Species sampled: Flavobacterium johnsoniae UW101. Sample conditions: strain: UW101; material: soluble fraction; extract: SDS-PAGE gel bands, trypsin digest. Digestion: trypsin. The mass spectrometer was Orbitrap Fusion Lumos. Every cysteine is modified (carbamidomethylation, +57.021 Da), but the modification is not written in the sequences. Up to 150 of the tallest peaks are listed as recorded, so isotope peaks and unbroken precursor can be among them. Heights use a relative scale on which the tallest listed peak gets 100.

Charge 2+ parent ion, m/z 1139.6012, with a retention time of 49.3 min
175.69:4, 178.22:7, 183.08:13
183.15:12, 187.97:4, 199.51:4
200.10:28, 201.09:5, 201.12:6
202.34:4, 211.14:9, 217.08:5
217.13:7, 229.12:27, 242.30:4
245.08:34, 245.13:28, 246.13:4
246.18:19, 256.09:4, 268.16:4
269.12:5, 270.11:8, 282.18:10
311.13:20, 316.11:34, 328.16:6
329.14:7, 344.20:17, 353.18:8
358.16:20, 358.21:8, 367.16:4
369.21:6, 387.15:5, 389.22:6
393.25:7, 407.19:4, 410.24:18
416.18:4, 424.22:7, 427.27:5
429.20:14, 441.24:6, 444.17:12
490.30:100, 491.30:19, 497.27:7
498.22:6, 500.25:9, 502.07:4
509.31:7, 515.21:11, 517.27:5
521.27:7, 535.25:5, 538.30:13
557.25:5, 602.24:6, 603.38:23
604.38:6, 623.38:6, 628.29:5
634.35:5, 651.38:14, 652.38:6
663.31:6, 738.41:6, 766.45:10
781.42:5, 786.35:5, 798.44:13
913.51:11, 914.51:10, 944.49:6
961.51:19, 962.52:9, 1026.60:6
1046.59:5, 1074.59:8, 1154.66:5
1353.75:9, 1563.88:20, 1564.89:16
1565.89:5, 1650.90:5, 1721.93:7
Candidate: IDEAQASPLAQQLFYLPFVK
Match confidence: 0.99
Formula: C108H164N24O30; Calculated mass: 2277.2045 Da; Precursor error: -7.3 ppm; Matched intensity: 60%; Bonds covered: 15 of 19; Protein match: Nitrogen-fixing NifU domain protein (Fjoh_1676, A5FJB7); Protein positions: 34-53; Protein's organism: Flavobacterium johnsoniae; Neutral mass: 2277.188 Da; Termini: one end was not made by the enzyme; Order not fixed by the main ion series: I1-D2, P8-L9, A10-Q11, V19-K20
Marked peaks: 201.12 a2, 229.12 b2, 246.18 y2, 282.18 int PLA, 311.13 int EAQ-H2O, 316.11 int DEA, 328.16 int AQQ, 329.14 int EAQ, 344.20 int PFV, 358.16 b3, 358.21 int LPF, 369.21 int ASPL, 389.22 int QLF, 393.25 y3, 410.24 int PLAQ, 424.22 int LFY, 429.20 b4, 441.24 int LAQQ, 444.17 int DEAQ, 490.30 y4, 491.30 y4 iso1, 517.27 int QQLF, 521.27 int FYLP, 538.30 int PLAQQ, 557.25 b5, 603.38 y5, 604.38 y5 iso1, 628.29 b6, 651.38 int PLAQQL, 652.38 int PLAQQL iso1, 766.45 y6, 913.51 y7, 914.51 y7 iso1, 1026.60 y8, 1154.66 y9, 1353.75 y11, 1563.88 y13, 1564.89 y13 iso1, 1565.89 y13 iso2, 1650.90 y14